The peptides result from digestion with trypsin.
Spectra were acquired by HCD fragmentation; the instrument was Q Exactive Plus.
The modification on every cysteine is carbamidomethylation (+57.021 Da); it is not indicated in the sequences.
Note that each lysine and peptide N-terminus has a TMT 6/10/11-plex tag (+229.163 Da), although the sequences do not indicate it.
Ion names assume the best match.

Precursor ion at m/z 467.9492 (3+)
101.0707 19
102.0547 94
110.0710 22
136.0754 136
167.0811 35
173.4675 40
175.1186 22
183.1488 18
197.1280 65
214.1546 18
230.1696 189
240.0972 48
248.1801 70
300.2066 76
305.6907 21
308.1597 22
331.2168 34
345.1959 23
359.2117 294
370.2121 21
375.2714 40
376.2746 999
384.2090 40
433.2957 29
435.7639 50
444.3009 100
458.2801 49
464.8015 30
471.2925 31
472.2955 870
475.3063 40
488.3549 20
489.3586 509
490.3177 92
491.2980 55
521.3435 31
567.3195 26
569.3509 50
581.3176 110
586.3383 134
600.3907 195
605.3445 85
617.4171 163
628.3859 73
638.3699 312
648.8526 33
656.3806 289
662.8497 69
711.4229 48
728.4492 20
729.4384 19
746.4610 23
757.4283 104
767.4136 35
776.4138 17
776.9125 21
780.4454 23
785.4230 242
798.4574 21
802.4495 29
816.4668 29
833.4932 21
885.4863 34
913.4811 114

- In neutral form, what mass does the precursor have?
  Neutral mass = 3 × (m/z − 1.00728) = 1400.826 Da.

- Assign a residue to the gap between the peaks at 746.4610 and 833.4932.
  That is a gap of 87.0322, so it matches serine (S) (residue mass 87.0320).

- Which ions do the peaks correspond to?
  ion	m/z
y1 +K	376.2746
y2 +I	489.3586
y3 +Q	617.4171
y4 +E	746.4610
y5 +S	833.4932
b1 +E	359.2117
b2 +L	472.2955
b3 +P	569.3509
b4 +S	656.3806
b5 +E	785.4230
b6 +Q	913.4811
y3-NH3	600.3907
y4-H2O	728.4492
y4-NH3	729.4384
y5-NH3	816.4668
b4-H2O	638.3699
b5-H2O	767.4136
a1	331.2168
a2	444.3009
a4	628.3859
a5	757.4283
a6	885.4863
Q immonium	101.0707
E immonium	102.0547
intact tag	230.1696

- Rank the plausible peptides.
  ELPSEQIK, almost certain, 99%

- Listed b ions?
  b1, b2, b3, b4, b5 and b6.

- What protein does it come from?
  Eukaryotic translation initiation factor 3 subunit J (HCR1, G0S3T4, Chaetomium thermophilum), residues 209 to 216.

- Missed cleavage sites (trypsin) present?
  Zero missed sites.

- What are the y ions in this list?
  y1, y2, y3, y4 and y5.